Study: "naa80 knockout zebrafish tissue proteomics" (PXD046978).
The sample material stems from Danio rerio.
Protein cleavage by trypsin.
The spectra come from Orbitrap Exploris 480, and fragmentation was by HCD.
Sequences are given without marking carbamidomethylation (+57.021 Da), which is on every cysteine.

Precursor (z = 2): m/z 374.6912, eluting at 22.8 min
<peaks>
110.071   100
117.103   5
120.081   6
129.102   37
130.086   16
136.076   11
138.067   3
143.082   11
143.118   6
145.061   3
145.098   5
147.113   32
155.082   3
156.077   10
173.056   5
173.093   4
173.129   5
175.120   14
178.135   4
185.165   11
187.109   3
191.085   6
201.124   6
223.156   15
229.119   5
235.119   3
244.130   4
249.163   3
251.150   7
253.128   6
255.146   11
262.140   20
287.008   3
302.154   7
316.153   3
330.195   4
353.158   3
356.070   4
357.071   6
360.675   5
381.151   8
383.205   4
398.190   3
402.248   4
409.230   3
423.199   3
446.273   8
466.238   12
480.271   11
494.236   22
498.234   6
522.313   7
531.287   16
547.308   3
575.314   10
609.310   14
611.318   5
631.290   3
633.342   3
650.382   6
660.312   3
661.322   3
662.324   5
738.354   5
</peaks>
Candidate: HIDGAHV
Confidence: 85%
Close rivals: none found
Organism: Danio rerio; Neutral mass: 747.368 Da; Stretches of unproven order: none
Fragment matches: 110.071 imm(H) | 494.236 b5 | 223.156 a2 | 255.146 y2 | 381.151 int DGAH | 251.150 b2 | 498.234 y5 | 611.318 y6 | 383.205 y4 | 423.199 b4 | 316.153 b6++ | 631.290 b6